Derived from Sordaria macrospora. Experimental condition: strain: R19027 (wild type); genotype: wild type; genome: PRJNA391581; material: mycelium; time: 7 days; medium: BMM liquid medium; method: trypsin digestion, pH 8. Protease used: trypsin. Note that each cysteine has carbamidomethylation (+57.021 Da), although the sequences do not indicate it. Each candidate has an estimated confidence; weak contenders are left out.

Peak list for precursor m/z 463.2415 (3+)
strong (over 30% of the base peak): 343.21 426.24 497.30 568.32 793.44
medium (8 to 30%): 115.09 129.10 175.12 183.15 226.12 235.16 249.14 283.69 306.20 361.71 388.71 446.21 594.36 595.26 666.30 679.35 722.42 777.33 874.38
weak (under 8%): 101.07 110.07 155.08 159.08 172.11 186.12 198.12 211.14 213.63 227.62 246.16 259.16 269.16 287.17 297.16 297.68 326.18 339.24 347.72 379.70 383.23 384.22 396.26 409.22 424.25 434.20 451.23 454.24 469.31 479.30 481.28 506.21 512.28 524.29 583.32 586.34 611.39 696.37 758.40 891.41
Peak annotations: {"175.12": "y1", "246.16": "y2", "343.21": "y3", "172.11": "y3²⁺", "595.26": "y5", "666.30": "y6", "891.41": "y8", "446.21": "y8²⁺", "159.08": "b2", "287.17": "b3", "384.22": "b4", "594.36": "b6", "297.68": "b6²⁺", "722.42": "b7", "361.71": "b7²⁺", "326.18": "y3-NH3", "426.24": "y4-H3PO4", "506.21": "y4-H2O", "213.63": "y4-H3PO4²⁺", "249.14": "y5-H3PO4²⁺", "568.32": "y6-H3PO4", "696.37": "y7-H3PO4", "777.33": "y7-NH3", "874.38": "y8-NH3", "269.16": "b3-H2O", "479.30": "b5-H2O", "183.15": "internal-PI-CO", "186.12": "internal-GK", "198.12": "internal-PQ-CO", "211.14": "internal-PI", "226.12": "internal-PQ", "297.16": "internal-PQA", "339.24": "internal-KPI", "396.26": "internal-GKPI"}
ID: TGKPIPQAAT[Phospho]PAR
Confidence: 0.99
Other contenders: none found
Modifications: phosphorylation on T10
Calculated mass: 1386.7021 Da
Precursor error: +0.4 ppm
Bond coverage: 10 of 12
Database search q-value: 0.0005
From protein: Vacuolar protein sorting-associated protein 1 (SMACR_04485, A0A8S8ZX08)
Location: 550-562
Stretches of unproven order: T1-G2, A9-T10